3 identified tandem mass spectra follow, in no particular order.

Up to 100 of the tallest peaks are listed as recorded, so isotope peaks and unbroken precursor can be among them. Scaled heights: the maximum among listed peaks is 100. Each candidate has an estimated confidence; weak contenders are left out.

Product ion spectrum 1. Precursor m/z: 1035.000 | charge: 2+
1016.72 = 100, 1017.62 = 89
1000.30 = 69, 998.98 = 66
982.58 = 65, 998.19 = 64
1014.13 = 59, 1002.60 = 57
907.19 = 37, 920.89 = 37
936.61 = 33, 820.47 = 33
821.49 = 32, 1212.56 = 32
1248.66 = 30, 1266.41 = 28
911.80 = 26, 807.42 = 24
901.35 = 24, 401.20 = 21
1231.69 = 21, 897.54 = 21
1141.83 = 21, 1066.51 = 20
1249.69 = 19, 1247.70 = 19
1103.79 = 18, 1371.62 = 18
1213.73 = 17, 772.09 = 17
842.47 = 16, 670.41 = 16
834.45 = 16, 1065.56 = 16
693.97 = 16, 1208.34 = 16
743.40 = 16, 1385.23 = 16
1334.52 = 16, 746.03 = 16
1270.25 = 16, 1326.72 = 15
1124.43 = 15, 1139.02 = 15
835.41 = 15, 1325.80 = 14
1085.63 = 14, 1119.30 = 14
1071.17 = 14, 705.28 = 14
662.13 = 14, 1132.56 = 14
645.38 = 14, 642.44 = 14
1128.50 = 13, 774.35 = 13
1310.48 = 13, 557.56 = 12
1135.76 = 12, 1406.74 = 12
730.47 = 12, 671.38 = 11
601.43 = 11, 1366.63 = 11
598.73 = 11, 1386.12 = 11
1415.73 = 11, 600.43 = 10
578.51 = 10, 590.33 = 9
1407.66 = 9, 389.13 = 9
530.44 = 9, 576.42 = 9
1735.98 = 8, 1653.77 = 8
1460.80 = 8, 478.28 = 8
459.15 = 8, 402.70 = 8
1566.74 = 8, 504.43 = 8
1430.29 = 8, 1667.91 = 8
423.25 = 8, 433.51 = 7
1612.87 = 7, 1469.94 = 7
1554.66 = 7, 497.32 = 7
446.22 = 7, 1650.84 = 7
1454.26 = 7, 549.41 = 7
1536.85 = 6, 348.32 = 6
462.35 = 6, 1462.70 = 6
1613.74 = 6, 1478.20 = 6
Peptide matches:
#1 SPAISSAELFEGYDSLPER as its M+1 isotope	probable, 85%
#2 none of these	unlikely, 15%
Theoretical neutral mass: 2066.9797 Da; Residues whose order the peaks leave open: S1-A3, I4-S5, S6-E8, G12-D14, P17-R19
Annotated peaks:
ion	m/z
y16²⁺	907.19
y8	936.61
y10	1212.56
y3	401.20
y10 13C	1213.73
y9	1065.56
b8	743.40
b13-H2O	1334.52
y11	1325.80
b11	1132.56
y5	601.43
b16	1667.91
y14	1612.87
b15	1554.66
y4-NH3	497.32
b16-NH3	1650.84
b15-H2O	1536.85
y14 13C	1613.74

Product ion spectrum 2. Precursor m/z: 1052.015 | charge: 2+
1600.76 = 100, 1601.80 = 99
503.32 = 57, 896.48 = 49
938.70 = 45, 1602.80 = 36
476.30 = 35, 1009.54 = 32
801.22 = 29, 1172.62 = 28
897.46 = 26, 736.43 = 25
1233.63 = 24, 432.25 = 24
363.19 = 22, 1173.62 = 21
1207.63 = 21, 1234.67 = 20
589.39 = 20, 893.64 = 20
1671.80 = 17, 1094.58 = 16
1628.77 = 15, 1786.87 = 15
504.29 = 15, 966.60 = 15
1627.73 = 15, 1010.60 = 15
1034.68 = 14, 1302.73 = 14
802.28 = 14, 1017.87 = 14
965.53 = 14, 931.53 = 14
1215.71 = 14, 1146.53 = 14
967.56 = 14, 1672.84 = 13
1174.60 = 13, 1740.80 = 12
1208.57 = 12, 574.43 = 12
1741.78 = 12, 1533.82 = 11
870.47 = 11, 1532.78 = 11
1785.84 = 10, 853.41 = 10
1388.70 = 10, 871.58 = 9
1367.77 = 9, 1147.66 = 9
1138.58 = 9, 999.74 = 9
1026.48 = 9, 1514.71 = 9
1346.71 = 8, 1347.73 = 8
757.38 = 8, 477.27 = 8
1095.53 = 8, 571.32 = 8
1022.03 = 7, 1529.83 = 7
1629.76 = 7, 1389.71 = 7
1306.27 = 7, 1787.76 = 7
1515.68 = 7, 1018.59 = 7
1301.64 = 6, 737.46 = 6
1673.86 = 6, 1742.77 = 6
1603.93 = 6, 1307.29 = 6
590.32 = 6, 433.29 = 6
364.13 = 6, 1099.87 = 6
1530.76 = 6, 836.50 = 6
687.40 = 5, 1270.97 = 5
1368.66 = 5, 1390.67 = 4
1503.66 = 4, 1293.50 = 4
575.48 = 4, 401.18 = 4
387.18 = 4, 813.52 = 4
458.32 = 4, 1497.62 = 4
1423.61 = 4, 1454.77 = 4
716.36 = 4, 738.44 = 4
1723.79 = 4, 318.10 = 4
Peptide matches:
#1 [Carbamidomethyl]-LFNAPDSEYLC[Carbamidomethyl]FILSTR	probable, 90%
Theoretical neutral mass: 2102.0143 Da; Residues whose order the peaks leave open: L1-F2, S15-R17
Annotated peaks:
ion	m/z
y13	1600.76
y13 13C	1601.80
b4	503.32
y7	896.48
y4	476.30
y8	1009.54
y9	1172.62
y7 13C	897.46
y6	736.43
b3	432.25
y3	363.19
y9 13C	1173.62
b10	1207.63
y5	589.39
y15²⁺	893.64
y14	1671.80
b9	1094.58
b13 13C	1628.77
b4 13C	504.29
b13	1627.73
y8 13C	1010.60
b8	931.53
y14 13C	1672.84
b14	1740.80
b10 13C	1208.57
b14 13C	1741.78
y15	1785.84
y11	1388.70
b12	1514.71
y4 13C	477.27
b9 13C	1095.53
y5-H2O	571.32
y11 13C	1389.71
b12 13C	1515.68
y10	1301.64
y6 13C	737.46
y5 13C	590.32
b3 13C	433.29
y3 13C	364.13
y14²⁺	836.50
a6	687.40
y12	1503.66
y4-H2O	458.32
b12-NH3	1497.62
b14-NH3	1723.79
b2	318.10

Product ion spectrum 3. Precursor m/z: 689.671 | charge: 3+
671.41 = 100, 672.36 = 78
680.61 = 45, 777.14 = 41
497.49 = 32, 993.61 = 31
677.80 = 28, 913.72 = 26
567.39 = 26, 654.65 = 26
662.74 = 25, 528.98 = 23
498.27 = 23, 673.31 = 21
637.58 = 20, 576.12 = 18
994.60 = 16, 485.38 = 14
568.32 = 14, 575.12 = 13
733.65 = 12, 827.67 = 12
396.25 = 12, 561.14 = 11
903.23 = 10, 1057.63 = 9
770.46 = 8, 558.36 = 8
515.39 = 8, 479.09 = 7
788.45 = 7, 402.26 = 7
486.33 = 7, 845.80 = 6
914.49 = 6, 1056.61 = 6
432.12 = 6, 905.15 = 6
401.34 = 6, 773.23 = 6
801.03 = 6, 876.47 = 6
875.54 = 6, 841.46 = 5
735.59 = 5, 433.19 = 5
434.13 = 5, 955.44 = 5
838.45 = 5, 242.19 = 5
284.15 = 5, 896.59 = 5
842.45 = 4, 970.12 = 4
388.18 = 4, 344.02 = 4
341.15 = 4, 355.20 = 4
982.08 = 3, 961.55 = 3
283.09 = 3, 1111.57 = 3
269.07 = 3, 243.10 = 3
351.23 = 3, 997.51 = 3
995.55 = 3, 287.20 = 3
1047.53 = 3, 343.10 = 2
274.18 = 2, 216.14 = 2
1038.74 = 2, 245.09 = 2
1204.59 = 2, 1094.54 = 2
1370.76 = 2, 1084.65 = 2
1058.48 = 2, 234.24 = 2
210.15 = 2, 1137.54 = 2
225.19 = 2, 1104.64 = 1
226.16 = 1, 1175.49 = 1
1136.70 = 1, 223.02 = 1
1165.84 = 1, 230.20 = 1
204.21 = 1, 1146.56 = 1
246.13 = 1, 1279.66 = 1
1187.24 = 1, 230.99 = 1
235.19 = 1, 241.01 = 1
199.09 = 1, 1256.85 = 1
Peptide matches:
#1 QLGN[Deamidated]TSSVANTPSEIPDAHK	probable, 90%
Theoretical neutral mass: 2065.9916 Da; Residues whose order the peaks leave open: G3-N4, S7-V8, A9-N10, S13-E14, P16-D17, A18-K20
Annotated peaks:
ion	m/z
b7-H2O	671.41
y6	680.61
y15²⁺	777.14
y9²⁺	497.49
y9	993.61
y18²⁺	913.72
y5	567.39
b11-H2O²⁺	528.98
y9 13C	994.60
y14²⁺	733.65
y16²⁺	827.67
b4-H2O	396.25
b11-NH3	1057.63
b8-H2O	770.46
b5	515.39
b8	788.45
b11-H2O	1056.61
b9-H2O	841.46
b2	242.19
y8	896.59
y19²⁺	970.12
y3	355.20
y10	1094.54
b11-NH3 13C	1058.48
y12	1279.66

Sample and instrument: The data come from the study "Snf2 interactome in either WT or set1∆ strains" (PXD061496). Sample species: Saccharomyces cerevisiae. The study asks whether the histone H3K4 methyltransferase complex SET1C/COMPASS interacts with and methylates the SWI/SNF remodeler subunit Snf2 in vivo. GFP-tagged Snf2 was affinity-purified with GFP nanobodies from wild-type and set1 deletion yeast strains (three biological replicates each, plus untagged controls), and co-purifying proteins and modifications were identified by LC-MS/MS. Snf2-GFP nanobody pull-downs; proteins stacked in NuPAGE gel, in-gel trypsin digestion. The proteins were cleaved with trypsin. Run on Orbitrap Fusion. Fragment tolerance: 0.5 m/z.